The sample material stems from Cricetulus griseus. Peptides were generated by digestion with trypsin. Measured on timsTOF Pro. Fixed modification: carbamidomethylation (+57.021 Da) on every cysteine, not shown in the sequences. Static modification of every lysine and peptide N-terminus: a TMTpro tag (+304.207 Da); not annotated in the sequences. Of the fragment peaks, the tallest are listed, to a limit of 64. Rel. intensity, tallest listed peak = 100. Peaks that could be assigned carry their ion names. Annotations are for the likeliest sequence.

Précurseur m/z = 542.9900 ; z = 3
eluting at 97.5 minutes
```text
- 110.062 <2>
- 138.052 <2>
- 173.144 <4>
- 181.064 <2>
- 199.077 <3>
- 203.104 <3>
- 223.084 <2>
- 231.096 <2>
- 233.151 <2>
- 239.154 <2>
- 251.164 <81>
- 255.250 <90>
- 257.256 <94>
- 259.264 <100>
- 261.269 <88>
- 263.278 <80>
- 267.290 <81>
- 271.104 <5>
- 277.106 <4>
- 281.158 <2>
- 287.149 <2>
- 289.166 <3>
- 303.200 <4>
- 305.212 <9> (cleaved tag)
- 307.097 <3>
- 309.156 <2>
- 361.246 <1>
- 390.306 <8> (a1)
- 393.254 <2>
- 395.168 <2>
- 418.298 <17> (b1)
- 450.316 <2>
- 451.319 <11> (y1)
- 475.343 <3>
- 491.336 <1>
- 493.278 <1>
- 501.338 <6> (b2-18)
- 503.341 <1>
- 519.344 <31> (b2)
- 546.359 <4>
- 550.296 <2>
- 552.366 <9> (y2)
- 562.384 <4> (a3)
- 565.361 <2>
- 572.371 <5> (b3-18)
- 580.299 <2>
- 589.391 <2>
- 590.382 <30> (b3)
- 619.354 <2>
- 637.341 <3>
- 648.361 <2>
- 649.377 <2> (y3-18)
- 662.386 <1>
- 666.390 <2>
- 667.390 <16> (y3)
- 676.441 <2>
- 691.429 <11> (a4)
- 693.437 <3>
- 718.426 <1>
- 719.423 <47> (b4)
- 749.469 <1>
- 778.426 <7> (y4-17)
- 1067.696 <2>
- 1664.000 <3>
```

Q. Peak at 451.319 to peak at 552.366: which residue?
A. The residue matching the gap of 101.047 is threonine (T), residue mass 101.048.

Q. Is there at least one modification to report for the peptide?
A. No reportable modification.

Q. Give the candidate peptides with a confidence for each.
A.
  LTAELQDTK | 99%

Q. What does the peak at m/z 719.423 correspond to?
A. The ion b4 gives the peak at m/z 719.423; it corresponds to the first 4 residues (LTAE), charge 1+.

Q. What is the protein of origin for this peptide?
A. Unconventional myosin-XVIIIa (Myo18a, A0A9J7H4R5), residues 1483 to 1491 (not unique: other genes encoding it, 7).

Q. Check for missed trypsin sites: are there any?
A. Zero missed sites.

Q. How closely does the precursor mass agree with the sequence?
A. Error in ppm: -0.2 (calculated m/z 542.9901).